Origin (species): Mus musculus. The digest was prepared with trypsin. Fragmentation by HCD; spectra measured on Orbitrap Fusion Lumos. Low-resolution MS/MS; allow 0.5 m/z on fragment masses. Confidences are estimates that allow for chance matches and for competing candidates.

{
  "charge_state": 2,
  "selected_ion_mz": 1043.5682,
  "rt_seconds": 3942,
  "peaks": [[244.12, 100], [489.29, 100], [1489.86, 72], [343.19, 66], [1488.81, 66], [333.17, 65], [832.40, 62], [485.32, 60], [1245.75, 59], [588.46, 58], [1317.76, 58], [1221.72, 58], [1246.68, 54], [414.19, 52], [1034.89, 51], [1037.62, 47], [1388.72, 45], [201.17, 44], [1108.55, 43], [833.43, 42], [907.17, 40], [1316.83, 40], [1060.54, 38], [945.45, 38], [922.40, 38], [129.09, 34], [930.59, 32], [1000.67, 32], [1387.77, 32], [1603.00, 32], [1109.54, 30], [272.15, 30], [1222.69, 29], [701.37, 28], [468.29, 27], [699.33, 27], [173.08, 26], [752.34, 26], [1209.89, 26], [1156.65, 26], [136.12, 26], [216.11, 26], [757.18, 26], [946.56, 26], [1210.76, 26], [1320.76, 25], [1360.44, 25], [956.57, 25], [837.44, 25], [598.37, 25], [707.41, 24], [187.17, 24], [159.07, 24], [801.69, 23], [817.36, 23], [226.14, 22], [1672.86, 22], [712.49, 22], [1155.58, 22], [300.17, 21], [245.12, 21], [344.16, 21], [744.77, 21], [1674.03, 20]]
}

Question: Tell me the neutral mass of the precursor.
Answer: 2085.122 Da = 2 × (m/z − 1.00728).

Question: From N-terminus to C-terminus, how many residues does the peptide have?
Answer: 21 residues in total.

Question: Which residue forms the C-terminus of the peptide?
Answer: Lysine [K].

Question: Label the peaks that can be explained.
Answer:
333.17 y3 +GEK
489.29 y5 +GV
588.46 y6 +V
701.37 y7 +I
832.40 y8 +M
1060.54 y10 +EV
1245.75 y12 +GK
1316.83 y13 +A
1387.77 y14 +A
1488.81 y15 +T
801.69 y16++ +L
1672.86 y17 +A
837.44 y17++
244.12 b2 +NE
343.19 b3 +V
414.19 b4 +A
485.32 b5 +A
598.37 b6 +L
699.33 b7 +T
1155.58 b12
129.09 y1-H2O
226.14 b2-H2O
468.29 b5-NH3
752.34 b8-H2O
216.11 a2
1034.89 p-H2O++
833.43 y8 M+1
1246.68 y12 M+1
1489.86 y15 M+1
1674.03 y17 M+1

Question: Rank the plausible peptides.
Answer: NEVAALTAAGKEVMIVGVGEK [99%]